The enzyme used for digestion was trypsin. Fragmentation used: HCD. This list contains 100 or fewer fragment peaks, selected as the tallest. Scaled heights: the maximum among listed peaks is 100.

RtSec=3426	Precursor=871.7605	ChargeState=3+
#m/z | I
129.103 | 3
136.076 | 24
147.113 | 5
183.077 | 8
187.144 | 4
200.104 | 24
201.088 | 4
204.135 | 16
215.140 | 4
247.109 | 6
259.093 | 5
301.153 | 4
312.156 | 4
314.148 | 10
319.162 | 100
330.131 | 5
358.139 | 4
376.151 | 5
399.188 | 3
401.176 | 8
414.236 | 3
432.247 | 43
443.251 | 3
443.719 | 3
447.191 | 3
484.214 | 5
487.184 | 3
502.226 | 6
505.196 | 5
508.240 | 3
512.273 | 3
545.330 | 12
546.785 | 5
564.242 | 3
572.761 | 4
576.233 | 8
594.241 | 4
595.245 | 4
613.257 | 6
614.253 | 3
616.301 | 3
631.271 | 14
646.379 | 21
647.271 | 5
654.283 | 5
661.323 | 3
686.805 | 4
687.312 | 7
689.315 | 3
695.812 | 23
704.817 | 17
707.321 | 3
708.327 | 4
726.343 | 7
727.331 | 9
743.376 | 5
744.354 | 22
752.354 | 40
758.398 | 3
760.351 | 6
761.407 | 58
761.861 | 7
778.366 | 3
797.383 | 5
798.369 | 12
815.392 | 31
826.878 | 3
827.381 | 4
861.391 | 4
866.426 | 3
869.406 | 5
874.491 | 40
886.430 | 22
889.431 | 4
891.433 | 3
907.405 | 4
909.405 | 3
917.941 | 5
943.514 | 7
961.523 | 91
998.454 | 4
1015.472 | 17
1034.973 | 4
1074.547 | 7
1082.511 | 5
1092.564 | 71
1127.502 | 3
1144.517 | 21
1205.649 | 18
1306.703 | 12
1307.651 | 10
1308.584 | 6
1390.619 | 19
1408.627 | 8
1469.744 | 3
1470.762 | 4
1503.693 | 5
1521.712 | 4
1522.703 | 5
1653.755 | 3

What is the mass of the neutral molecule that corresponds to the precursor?
2612.260 Da, obtained as 3 × (m/z − 1.00728).

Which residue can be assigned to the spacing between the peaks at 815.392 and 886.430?
A gap of 71.038 fits alanine (A), residue mass 71.037.

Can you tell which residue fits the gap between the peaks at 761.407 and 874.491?
Observed 113.084, residue mass 113.084, matched to leucine or isoleucine (L/I).

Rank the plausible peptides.
AQNSTELAAEEYTLMSIDTIIN[+0.9840]GK (99%)

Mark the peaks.
129.10  y1-H2O
136.08  immonium Y
147.11  y1
183.08  b2-NH3
187.14  internal-TL-CO
200.10  b2
201.09  internal-AE
204.14  y2
215.14  internal-TL
259.09  internal-EE
301.15  y3-H2O
314.15  b3
319.16  y3
330.13  internal-AEE
401.18  b4
414.24  y4-H2O
432.25  y4
443.25  internal-IDTI
447.19  internal-MSID
484.21  b5-H2O
502.23  b5
545.33  y5
546.79  y10^2+
613.26  b6-H2O
631.27  b6
646.38  y6
726.34  b7-H2O
727.33  b7-NH3
744.35  b7
761.41  y7
797.38  b8-H2O
798.37  b8-NH3
815.39  b8
869.41  b9-NH3
874.49  y8
886.43  b9
891.43  y16-NH3^2+
943.51  y9-H2O
961.52  y9
998.45  b10-NH3
1015.47  b10
1074.55  y10-H2O
1092.56  y10
1144.52  b11
1205.65  y11
1306.70  y12
1390.62  b13-H2O
1408.63  b13
1503.69  b14-H2O
1521.71  b14
1522.70  b14 iso1

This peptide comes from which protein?
Glutamate--cysteine ligase catalytic subunit (GCLC, P48506), residues 504 to 527.

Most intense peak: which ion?
m/z 319.162: y3, the last 3 residues (NGK), charge 1+.